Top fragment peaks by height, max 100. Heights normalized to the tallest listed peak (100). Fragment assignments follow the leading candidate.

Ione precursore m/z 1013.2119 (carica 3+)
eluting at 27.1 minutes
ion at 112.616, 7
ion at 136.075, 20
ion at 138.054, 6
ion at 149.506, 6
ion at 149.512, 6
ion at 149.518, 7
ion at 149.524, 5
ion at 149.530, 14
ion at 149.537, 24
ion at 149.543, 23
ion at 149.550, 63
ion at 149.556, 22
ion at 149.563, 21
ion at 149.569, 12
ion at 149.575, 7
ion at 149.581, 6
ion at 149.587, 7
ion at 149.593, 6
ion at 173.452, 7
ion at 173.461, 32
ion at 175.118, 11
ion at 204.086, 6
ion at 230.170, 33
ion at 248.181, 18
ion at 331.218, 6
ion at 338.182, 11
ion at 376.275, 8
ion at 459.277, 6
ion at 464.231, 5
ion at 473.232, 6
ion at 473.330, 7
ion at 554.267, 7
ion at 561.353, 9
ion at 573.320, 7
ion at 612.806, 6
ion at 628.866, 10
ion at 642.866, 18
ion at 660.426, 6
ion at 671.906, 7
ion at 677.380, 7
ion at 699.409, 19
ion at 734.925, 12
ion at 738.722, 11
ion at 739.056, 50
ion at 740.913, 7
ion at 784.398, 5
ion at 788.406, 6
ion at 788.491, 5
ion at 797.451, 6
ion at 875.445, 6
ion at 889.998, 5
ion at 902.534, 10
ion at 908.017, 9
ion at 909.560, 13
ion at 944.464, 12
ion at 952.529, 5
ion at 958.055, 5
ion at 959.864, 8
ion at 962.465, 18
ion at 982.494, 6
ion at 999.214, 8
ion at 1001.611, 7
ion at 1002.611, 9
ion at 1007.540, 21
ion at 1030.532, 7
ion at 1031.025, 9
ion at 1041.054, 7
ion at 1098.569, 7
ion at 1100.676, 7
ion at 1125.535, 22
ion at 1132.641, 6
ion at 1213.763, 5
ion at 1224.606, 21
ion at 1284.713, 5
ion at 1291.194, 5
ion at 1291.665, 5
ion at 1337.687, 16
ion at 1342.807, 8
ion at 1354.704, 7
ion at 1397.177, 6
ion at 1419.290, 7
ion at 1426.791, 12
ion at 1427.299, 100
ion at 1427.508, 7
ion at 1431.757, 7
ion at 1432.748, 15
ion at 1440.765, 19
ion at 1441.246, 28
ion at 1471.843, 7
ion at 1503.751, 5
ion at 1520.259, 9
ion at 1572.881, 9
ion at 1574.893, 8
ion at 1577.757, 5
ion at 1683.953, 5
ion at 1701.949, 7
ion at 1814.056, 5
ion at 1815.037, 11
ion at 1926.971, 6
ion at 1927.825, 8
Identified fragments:
ion	m/z
y1	175.118
y4	788.491
y5	902.534
y6	1001.611
y7	1100.676
y8	1213.763
y9	1342.807
y9^2	671.906
y10	1471.843
y11	1572.881
y13	1814.056
b1	331.218
b2	459.277
b4	573.320
b6	788.406
b7	875.445
b8	962.465
b9	1125.535
b10	1224.606
b11	1337.687
y12-NH3	1683.953
b8-H2O	944.464
precursor-NH3^3	1007.540
imm(Y)	136.075
whole tag	230.170
Likeliest peptide: (+229.16)-TQGGSQSSYVLQTEELVVNK(+229.16)QQR
Assignment confidence: 0.90
Modifications: a TMT 6/10/11-plex tag on the N-terminus and a TMT 6/10/11-plex tag on K20
Chemical formula: C124[13C]8H219N35[15N]2O44
Error: -3.5 ppm
Share of listed intensity explained: 24%
Backbone bonds with an ion: 18 of 22
Protein match: Semenogelin-2 (SEMG2, Q02383)
Species: Homo sapiens

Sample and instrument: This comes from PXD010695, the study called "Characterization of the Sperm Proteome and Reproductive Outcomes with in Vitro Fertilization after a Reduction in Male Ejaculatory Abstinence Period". The analysed material came from Homo sapiens. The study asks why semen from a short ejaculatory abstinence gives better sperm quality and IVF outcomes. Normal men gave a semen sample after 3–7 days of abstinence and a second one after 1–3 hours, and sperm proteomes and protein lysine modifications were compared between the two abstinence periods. Conditions of this sample: material: sperm from semen; clinical group: normal. Peptides were produced with trypsin as the protease. Acquisition: HCD on Orbitrap Fusion.